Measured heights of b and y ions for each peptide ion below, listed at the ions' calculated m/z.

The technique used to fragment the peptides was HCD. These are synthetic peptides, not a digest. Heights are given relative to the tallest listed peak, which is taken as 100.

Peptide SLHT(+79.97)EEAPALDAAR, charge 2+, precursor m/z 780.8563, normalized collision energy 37
175.119 / 46% y1+
317.193 / 98% y3+
338.182 / 55% b3+
432.220 / 13% y4+
545.304 / 9% y5+
680.798 / 12% y12++
713.394 / 100% y7+
777.281 / 8% b6+
784.431 / 81% y8+
913.474 / 66% y9+
1042.516 / 65% y10+

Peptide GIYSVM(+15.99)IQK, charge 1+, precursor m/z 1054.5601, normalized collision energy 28
171.113 / 3% b2+
275.171 / 22% y2+
334.176 / 11% b3+
388.255 / 44% y3+
421.208 / 19% b4+
520.277 / 23% b5+
535.291 / 100% y4+
634.359 / 23% y5+
667.312 / 50% b6+
721.391 / 40% y6+
780.396 / 32% b7+
884.455 / 32% y7+
908.455 / 12% b8+

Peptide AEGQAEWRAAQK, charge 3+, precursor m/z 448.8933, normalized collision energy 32
147.113 / 25% y1+
201.087 / 59% b2+
258.108 / 2% b3+
275.171 / 8% y2+
287.177 / 2% y5++
346.208 / 6% y3+
380.217 / 22% y6++
386.167 / 5% b4+
417.246 / 6% y4+
444.738 / 16% y7++
480.257 / 43% y8++
544.286 / 10% y9++
572.797 / 100% y10++
637.318 / 18% y11++
759.426 / 38% y6+
888.469 / 30% y7+
959.506 / 55% y8+
999.464 / 12% b9+

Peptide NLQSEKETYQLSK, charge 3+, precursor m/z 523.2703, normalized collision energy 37
147.113 / 45% y1+
228.134 / 26% b2+
234.145 / 100% y2+
347.229 / 44% y3+
356.193 / 11% b3+
475.287 / 23% y4+
498.772 / 19% y8++
563.293 / 4% y9++
606.809 / 26% y10++
638.351 / 33% y5+
670.838 / 7% y11++
727.380 / 4% y12++
739.398 / 45% y6+
829.405 / 2% b7+
868.441 / 47% y7+
930.453 / 2% b8+
996.536 / 18% y8+
1125.579 / 6% y9+
1212.611 / 8% y10+